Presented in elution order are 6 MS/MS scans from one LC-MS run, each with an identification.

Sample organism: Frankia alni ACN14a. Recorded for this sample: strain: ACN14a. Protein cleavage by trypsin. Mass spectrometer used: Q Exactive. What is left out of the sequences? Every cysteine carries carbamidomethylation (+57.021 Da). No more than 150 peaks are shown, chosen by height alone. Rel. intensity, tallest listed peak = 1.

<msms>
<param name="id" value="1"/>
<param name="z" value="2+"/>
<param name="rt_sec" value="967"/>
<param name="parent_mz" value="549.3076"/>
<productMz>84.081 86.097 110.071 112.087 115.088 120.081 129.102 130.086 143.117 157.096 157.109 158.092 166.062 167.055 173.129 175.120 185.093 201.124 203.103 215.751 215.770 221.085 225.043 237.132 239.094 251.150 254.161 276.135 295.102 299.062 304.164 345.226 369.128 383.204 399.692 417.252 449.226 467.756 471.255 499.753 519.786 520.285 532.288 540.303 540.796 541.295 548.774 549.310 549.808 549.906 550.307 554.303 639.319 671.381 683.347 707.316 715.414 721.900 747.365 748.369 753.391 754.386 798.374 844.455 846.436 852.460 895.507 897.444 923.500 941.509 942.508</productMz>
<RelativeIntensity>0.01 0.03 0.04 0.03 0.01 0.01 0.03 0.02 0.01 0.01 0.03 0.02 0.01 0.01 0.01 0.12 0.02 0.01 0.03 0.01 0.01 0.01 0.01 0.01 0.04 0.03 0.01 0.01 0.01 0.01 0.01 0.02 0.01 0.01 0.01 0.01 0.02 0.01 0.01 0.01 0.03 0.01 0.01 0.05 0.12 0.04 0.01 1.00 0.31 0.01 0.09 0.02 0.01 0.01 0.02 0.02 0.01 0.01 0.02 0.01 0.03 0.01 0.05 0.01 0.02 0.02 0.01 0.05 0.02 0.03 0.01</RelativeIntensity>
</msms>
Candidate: RPEAVAEVAR
Estimated probability: 99%
Lower-ranked matches: -
Modifications: none
Error: +1.6 ppm
Share of listed intensity explained: 74%
Bond coverage: 6 of 9
Protein match: Shikimate 5-dehydrogenase (aroE, Q0RF68)
Position in protein: 148-157
Fragment assignments: [(112.09, "R-NH3 immonium"), (157.11, "y1-H2O"), (158.09, "y1-NH3"), (175.12, "y1"), (237.13, "b2-NH3"), (254.16, "b2"), (304.16, "b6-NH3²⁺"), (345.23, "y3"), (383.20, "b3"), (471.26, "y9²⁺"), (540.30, "parent-H2O²⁺"), (540.80, "parent-NH3²⁺"), (541.30, "parent-NH3²⁺ 13C"), (549.31, "parent²⁺"), (549.81, "parent²⁺ 13C"), (550.31, "parent²⁺ 13C2"), (715.41, "y7"), (753.39, "b7"), (844.46, "y8"), (852.46, "b8"), (895.51, "a9"), (923.50, "b9"), (941.51, "y9"), (942.51, "y9 13C")]
Probably co-isolated: TTVDEHLER/2 at m/z 550.27, with b2 203.10, y4 554.30, y5 683.35, y6 798.37, y7 897.44

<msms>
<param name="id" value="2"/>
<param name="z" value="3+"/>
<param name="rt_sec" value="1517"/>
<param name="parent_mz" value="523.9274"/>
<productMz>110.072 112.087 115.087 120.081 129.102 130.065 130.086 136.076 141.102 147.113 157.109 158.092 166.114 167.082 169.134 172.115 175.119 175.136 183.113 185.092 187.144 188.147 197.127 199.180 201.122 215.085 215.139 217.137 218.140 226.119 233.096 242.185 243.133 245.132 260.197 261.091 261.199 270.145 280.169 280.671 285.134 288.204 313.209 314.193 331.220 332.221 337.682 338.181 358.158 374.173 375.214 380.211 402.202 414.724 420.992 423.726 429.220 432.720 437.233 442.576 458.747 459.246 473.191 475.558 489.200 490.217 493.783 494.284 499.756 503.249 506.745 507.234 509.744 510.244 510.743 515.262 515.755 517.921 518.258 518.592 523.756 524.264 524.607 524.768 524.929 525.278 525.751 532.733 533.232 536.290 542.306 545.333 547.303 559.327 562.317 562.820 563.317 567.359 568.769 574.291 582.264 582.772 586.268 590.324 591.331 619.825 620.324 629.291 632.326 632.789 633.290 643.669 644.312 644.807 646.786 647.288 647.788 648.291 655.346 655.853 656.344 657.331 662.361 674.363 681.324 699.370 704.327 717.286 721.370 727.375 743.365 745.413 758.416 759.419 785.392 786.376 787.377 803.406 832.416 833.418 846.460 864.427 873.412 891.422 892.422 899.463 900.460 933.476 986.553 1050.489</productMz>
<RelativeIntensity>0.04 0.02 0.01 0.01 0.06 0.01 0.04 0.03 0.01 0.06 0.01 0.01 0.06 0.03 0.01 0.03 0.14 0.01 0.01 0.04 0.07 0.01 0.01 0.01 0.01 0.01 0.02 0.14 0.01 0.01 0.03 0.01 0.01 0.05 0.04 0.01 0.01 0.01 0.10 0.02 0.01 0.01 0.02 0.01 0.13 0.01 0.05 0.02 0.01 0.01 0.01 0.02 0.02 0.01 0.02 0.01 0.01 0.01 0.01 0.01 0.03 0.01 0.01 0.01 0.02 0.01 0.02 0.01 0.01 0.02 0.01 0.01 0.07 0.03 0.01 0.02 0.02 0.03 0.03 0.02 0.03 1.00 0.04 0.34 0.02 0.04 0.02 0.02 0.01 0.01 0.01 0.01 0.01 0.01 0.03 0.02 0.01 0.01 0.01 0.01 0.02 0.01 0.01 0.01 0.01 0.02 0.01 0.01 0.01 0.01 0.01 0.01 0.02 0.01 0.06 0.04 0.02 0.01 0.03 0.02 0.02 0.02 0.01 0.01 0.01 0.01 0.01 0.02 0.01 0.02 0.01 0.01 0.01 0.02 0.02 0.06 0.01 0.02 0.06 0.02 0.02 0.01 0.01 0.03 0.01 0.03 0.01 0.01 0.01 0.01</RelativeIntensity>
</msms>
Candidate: EMADHGDRIGVEIK
Estimated probability: 99%
Lower-ranked matches: -
Modifications: none
Error: -0.8 ppm
Share of listed intensity explained: 18%
Bond coverage: 7 of 13
Protein match: Acyl-CoA hydratase (FRAAL0396, Q0RTM7)
Position in protein: 71-84
Fragment assignments: [(110.07, "H immonium"), (112.09, "R-NH3 immonium"), (129.10, "y1-H2O"), (130.09, "y1-NH3"), (147.11, "y1"), (233.10, "a2"), (242.19, "y2-H2O"), (260.20, "y2"), (261.09, "b2"), (261.20, "y2 13C"), (437.23, "y12³⁺"), (493.78, "y9²⁺"), (494.28, "y9²⁺ 13C"), (517.92, "parent-H2O³⁺"), (518.26, "parent-NH3³⁺"), (518.59, "parent-NH3³⁺ 13C"), (532.73, "b10-H2O²⁺"), (533.23, "b10-H2O²⁺ 13C"), (545.33, "y5"), (562.32, "y10²⁺"), (562.82, "y10²⁺ 13C"), (563.32, "y10²⁺ 13C2"), (582.26, "b11-H2O²⁺"), (619.83, "y11²⁺"), (620.32, "y11²⁺ 13C"), (646.79, "b12-H2O²⁺"), (647.29, "b12-H2O²⁺ 13C"), (647.79, "b12-H2O²⁺ 13C2"), (648.29, "b12-H2O²⁺ 13C3"), (655.35, "y12²⁺"), (655.85, "y12²⁺ 13C"), (785.39, "parent²⁺"), (986.55, "y9")]

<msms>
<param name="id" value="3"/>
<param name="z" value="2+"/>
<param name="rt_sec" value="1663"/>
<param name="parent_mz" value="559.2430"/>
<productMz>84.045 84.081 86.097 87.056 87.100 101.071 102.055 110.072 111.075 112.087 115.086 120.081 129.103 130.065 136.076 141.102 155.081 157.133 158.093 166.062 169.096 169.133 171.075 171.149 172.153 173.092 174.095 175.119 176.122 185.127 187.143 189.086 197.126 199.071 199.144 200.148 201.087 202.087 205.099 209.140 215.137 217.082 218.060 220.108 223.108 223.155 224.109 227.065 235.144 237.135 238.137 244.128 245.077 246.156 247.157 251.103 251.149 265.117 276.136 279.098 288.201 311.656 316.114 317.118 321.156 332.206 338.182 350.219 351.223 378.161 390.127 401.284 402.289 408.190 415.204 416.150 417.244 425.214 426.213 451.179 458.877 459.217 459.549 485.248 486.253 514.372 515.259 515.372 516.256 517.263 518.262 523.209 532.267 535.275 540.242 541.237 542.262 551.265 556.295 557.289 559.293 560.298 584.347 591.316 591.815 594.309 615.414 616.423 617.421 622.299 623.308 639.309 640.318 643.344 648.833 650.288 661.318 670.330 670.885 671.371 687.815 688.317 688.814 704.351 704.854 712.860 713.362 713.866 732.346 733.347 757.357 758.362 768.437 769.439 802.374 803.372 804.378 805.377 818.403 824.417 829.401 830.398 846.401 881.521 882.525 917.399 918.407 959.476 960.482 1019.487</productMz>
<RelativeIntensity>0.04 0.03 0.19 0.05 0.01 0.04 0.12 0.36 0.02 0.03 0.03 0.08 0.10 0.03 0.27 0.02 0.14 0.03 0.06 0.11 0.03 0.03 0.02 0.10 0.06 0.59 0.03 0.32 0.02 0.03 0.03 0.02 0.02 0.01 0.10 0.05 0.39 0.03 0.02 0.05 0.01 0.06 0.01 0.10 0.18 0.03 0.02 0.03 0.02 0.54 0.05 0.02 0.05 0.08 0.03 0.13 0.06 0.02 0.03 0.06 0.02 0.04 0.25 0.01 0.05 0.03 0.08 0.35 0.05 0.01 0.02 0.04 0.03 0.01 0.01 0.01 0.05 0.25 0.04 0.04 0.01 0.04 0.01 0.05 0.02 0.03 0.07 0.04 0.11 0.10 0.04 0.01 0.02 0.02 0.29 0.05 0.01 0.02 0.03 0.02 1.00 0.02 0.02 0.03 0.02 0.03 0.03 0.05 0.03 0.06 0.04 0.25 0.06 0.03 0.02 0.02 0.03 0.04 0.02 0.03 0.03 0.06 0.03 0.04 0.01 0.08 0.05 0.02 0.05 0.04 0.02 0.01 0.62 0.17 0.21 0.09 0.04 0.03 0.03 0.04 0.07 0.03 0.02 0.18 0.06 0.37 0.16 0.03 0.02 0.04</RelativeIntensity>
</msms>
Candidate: AEDYVDSYR
Estimated probability: 99%
Lower-ranked matches: -
Modifications: none
Error: -0.8 ppm
Share of listed intensity explained: 33%
Bond coverage: 7 of 8
Protein match: 3-oxoacyl-[acyl-carrier-protein] reductase (FRAAL3528, Q0RJY9)
Position in protein: 98-106
Fragment assignments: [(84.05, "E-H2O immonium"), (102.06, "E immonium"), (112.09, "R-NH3 immonium"), (136.08, "Y immonium"), (158.09, "y1-NH3"), (173.09, "a2"), (174.10, "a2 13C"), (175.12, "y1"), (176.12, "y1 13C"), (201.09, "b2"), (316.11, "b3"), (317.12, "b3 13C"), (321.16, "y2-NH3"), (338.18, "y2"), (408.19, "y3-NH3"), (425.21, "y3"), (426.21, "y3 13C"), (523.21, "y4-NH3"), (540.24, "y4"), (639.31, "y5"), (640.32, "y5 13C"), (802.37, "y6"), (803.37, "y6 13C"), (804.38, "y6 13C2"), (805.38, "y6 13C3"), (917.40, "y7"), (918.41, "y7 13C")]
Probably co-isolated: SYQDRPVPAEDLER/3 at m/z 558.94, with b2 251.10, y3 417.24, b5 650.29, y5 661.32, y7 829.40

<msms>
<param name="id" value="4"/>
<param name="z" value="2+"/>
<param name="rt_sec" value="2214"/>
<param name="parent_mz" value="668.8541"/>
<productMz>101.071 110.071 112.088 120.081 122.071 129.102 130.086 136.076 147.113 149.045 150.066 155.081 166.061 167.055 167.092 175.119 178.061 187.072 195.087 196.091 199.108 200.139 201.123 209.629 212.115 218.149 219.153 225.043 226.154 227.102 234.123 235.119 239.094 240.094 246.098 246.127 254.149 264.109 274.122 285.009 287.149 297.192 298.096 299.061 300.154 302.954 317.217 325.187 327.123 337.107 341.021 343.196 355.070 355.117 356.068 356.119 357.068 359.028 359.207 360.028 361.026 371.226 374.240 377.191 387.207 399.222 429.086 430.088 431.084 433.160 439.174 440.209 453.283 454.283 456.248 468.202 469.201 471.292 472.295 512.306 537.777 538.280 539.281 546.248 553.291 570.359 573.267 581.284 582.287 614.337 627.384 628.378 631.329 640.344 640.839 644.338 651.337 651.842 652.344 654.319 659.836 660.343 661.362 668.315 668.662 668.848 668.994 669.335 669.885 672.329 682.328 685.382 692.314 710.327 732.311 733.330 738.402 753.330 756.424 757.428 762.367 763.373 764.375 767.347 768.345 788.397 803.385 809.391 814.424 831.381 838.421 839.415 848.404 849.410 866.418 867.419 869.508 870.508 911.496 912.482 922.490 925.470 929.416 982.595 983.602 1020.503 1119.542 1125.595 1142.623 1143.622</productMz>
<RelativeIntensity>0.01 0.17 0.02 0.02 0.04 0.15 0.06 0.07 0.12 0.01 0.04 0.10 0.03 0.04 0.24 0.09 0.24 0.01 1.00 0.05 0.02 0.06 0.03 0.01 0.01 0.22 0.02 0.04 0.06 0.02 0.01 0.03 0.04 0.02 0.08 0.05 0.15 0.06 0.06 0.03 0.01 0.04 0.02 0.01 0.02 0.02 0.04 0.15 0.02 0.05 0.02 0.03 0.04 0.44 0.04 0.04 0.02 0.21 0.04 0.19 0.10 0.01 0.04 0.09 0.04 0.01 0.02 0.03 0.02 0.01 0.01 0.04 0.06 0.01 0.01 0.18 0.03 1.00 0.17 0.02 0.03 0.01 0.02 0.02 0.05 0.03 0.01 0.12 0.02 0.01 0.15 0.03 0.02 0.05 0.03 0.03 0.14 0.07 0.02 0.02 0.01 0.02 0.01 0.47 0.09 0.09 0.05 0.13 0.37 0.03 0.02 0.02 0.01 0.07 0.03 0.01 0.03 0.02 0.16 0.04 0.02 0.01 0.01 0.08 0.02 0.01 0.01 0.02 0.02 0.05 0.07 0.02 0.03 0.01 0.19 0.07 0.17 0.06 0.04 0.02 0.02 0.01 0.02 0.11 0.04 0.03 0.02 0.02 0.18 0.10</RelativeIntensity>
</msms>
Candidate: GHCLLEGVPGVAK
Estimated probability: 99%
Lower-ranked matches: -
Modifications: only the fixed ones
Error: -2.4 ppm
Share of listed intensity explained: 61%
Bond coverage: 12 of 12
Protein match: Probable transcriptional regulatory protein (FRAAL2159, Q0RNS8)
Position in protein: 51-63
Fragment assignments: [(110.07, "H immonium"), (129.10, "y1-H2O"), (130.09, "y1-NH3"), (147.11, "y1"), (155.08, "int(PG)"), (167.09, "a2"), (187.07, "int(EG)"), (195.09, "b2"), (196.09, "b2 13C"), (200.14, "y2-H2O"), (201.12, "y2-NH3"), (218.15, "y2"), (219.15, "y2 13C"), (246.13, "int(CL-CO)"), (254.15, "int(GVP)"), (274.12, "int(CL)"), (298.10, "int(HC)"), (300.15, "int(LEG)"), (317.22, "y3"), (325.19, "int(PGVA)"), (327.12, "a3"), (337.11, "b3-H2O"), (355.12, "b3"), (356.12, "b3 13C"), (374.24, "y4"), (387.21, "int(CLL)"), (399.22, "int(LEGV)"), (440.21, "a4"), (468.20, "b4"), (469.20, "b4 13C"), (471.29, "y5"), (472.30, "y5 13C"), (553.29, "a5"), (570.36, "y6"), (581.28, "b5"), (582.29, "b5 13C"), (627.38, "y7"), (640.34, "y12²⁺"), (660.34, "parent-NH3²⁺"), (682.33, "a6"), (692.31, "b6-H2O"), (710.33, "b6"), (756.42, "y8"), (757.43, "y8 13C"), (767.35, "b7"), (768.35, "b7 13C"), (838.42, "a8"), (848.40, "b8-H2O"), (849.41, "b8-H2O 13C"), (866.42, "b8"), (867.42, "b8 13C"), (869.51, "y9"), (870.51, "y9 13C"), (982.60, "y10"), (983.60, "y10 13C"), (1125.60, "y11-NH3"), (1142.62, "y11"), (1143.62, "y11 13C")]

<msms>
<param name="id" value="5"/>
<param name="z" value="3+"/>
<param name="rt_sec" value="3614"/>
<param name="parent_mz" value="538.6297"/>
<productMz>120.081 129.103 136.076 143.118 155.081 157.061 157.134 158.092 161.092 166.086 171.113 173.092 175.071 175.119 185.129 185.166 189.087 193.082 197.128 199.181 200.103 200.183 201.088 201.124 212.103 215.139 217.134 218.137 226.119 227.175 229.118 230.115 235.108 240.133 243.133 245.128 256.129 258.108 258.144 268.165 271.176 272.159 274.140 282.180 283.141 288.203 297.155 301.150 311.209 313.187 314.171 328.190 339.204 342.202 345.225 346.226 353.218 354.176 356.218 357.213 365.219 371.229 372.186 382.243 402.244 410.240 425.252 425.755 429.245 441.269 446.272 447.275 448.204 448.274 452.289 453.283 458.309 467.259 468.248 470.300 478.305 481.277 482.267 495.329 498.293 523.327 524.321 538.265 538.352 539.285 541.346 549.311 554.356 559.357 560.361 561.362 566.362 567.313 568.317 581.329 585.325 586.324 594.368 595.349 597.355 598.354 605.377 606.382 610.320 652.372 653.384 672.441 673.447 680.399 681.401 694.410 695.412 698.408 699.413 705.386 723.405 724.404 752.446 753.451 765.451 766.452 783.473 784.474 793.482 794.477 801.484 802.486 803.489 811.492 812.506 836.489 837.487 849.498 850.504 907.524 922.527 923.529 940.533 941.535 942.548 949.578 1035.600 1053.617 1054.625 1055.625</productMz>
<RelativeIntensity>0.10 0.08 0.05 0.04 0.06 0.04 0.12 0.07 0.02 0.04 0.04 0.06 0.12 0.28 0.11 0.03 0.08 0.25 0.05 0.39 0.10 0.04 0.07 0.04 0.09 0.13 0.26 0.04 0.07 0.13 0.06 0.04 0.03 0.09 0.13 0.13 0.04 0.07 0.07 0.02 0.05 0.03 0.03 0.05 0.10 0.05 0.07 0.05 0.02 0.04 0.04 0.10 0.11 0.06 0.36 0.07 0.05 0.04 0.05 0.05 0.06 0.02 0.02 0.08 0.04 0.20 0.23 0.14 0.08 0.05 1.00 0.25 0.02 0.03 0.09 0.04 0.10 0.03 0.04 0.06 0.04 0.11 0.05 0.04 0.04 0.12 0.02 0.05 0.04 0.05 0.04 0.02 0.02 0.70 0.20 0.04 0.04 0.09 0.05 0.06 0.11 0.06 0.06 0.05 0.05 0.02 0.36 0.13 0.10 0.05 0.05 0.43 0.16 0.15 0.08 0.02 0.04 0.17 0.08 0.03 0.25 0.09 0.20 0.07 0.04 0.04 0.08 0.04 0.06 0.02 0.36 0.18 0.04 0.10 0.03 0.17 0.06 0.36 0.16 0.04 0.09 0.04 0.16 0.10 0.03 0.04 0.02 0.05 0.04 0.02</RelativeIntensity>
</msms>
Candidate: IAGPALAELLAQTATSS
Estimated probability: 90%
Lower-ranked matches: -
Modifications: none
Error: +0.0 ppm
Share of listed intensity explained: 13%
Bond coverage: 9 of 16
Protein match: Proteasome subunit alpha (prcA, Q0RLT6)
Position in protein: 225-241
Fragment assignments: [(157.13, "a2"), (175.07, "y2-H2O"), (185.13, "b2"), (193.08, "y2"), (311.21, "a4"), (339.20, "b4"), (382.24, "a5"), (410.24, "b5"), (448.20, "y5-H2O"), (495.33, "a6"), (523.33, "b6"), (594.37, "b7"), (695.41, "a8"), (705.39, "b8-H2O"), (723.41, "b8"), (724.40, "b8 13C"), (836.49, "b9"), (837.49, "b9 13C"), (949.58, "b10")]
Probably co-isolated: EKVLDLLELITGLR/3 at m/z 537.99, with y1 175.12, b2 258.14, y2 288.20, y3 345.23, b3 357.21, y4 446.27, b4 470.30, y5 559.36, b5 585.33, y6 672.44, b6 698.41, y7 801.48, b7 811.49, b8 940.53, b9 1053.62

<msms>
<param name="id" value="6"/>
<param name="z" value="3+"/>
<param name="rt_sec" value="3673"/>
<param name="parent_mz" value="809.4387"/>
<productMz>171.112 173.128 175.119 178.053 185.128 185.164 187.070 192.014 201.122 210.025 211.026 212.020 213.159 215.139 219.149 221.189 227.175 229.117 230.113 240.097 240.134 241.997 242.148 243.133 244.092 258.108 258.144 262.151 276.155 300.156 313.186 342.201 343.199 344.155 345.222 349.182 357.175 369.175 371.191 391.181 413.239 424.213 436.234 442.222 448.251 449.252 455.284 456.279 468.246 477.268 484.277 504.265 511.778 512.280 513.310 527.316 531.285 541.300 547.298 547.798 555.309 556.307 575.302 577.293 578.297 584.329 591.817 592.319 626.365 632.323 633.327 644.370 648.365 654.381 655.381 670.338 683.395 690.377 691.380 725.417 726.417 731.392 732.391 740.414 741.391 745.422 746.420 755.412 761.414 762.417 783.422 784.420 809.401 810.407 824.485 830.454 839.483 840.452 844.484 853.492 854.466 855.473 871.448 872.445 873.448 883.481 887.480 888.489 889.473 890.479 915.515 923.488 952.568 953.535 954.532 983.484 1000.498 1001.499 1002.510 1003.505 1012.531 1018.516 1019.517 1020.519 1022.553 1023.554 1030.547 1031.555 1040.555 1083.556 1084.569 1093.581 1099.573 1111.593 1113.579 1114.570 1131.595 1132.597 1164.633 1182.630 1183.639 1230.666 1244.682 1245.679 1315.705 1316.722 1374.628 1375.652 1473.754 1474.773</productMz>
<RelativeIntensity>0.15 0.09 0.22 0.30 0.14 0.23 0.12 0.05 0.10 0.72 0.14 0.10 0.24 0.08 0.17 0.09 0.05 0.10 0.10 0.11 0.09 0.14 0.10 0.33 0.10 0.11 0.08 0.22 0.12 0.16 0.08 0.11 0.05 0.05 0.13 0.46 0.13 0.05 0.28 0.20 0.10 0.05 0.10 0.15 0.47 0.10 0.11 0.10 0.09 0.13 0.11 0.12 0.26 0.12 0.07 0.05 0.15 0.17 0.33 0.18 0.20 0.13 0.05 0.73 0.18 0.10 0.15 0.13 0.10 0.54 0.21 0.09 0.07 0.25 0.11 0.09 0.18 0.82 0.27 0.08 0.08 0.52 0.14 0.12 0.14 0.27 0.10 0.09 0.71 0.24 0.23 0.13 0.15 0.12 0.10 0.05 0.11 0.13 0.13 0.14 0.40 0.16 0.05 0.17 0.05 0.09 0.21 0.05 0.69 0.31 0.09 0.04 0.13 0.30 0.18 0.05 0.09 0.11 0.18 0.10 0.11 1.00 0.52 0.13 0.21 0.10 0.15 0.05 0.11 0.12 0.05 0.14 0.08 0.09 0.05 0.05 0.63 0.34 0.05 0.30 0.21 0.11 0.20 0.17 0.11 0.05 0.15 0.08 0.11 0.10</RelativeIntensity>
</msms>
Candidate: LGIEAAVEAVSAALLEQAIEVSSR
Estimated probability: 90%
Lower-ranked matches: -
Modifications: none
Error: -5.0 ppm
Share of listed intensity explained: 56%
Bond coverage: 21 of 23
Protein match: Chaperonin GroEL 1 (groEL1, Q0RRL9)
Position in protein: 117-140
Fragment assignments: [(171.11, "b2"), (175.12, "y1"), (185.13, "int(AL)"), (201.12, "int(VE-CO)"), (215.14, "int(IE-CO)"), (227.18, "int(LL)"), (229.12, "int(VE)"), (230.11, "int(SAA)"), (240.10, "int(EQ-H2O)"), (240.13, "int(AVS-H2O)"), (242.15, "int(AAV)"), (243.13, "int(IE)"), (258.11, "int(EQ)"), (258.14, "int(AVS)"), (262.15, "y2"), (300.16, "int(GIE)"), (313.19, "int(QAI)"), (342.20, "int(IEV)"), (343.20, "int(SAAL)"), (349.18, "y3"), (371.19, "int(LEQ)"), (413.24, "b4"), (436.23, "y8-H2O²⁺"), (448.25, "y4"), (449.25, "y4 13C"), (456.28, "a5"), (484.28, "b5"), (527.32, "a6"), (555.31, "b6"), (577.29, "y5"), (578.30, "y5 13C"), (654.38, "b7"), (655.38, "b7 13C"), (690.38, "y6"), (691.38, "y6 13C"), (761.41, "y7"), (762.42, "y7 13C"), (783.42, "b8"), (784.42, "b8 13C"), (854.47, "b9"), (855.47, "b9 13C"), (872.45, "y8-NH3"), (873.45, "y8-NH3 13C"), (889.47, "y8"), (890.48, "y8 13C"), (953.54, "b10"), (954.53, "b10 13C"), (1000.50, "y9-H2O"), (1001.50, "y9-H2O 13C"), (1018.52, "y9"), (1019.52, "y9 13C"), (1020.52, "y9 13C2"), (1022.55, "b11-H2O"), (1023.55, "b11-H2O 13C"), (1040.56, "b11"), (1093.58, "b12-H2O"), (1111.59, "b12"), (1113.58, "y10-H2O"), (1114.57, "y10-NH3"), (1131.60, "y10"), (1132.60, "y10 13C"), (1164.63, "b13-H2O"), (1182.63, "b13"), (1183.64, "b13 13C"), (1244.68, "y11"), (1245.68, "y11 13C")]